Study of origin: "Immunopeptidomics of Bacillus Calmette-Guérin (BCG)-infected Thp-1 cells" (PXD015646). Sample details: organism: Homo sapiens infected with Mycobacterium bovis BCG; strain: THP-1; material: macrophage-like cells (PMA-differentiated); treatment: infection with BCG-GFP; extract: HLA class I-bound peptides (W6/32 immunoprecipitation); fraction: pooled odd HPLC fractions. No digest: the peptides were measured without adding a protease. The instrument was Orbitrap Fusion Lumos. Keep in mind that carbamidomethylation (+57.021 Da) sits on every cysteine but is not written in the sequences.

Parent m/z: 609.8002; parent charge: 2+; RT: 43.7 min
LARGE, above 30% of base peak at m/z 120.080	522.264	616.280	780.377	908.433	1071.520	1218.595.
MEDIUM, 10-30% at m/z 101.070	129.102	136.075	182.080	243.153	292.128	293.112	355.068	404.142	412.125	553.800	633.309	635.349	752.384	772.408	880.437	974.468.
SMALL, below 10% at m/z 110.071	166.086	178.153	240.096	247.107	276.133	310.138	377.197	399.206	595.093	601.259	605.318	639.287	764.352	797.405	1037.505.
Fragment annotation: imm. H at 110.07 | imm. F at 120.08 | imm. Y at 136.08 | y(1) at 182.08 | y(4) at 522.26 | y(5) at 635.35 | y(6) at 772.41 | y(8) at 974.47 | b(9) at 1037.51 | y(9) at 1071.52 | p at 1218.60
Match: FPSDHIPSRY
Confidence: 0.99
Modified residues: none
Molecular formula: C56H79N15O16
Error: +2.4 ppm
Bonds covered: 6 of 9
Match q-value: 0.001
From protein: Proteasome adapter and scaffold protein ECM29 (ECPAS, Q5VYK3)
Order not shown by the fragments: S3-D4, P7-R9
Further peaks fit a co-eluting peptide: QNRAYFQQY (2+, m/z 609.29): y(2) at 310.14 | b(3) at 399.21 | b(5) at 633.31 | b(6) at 780.38 | b(7) at 908.43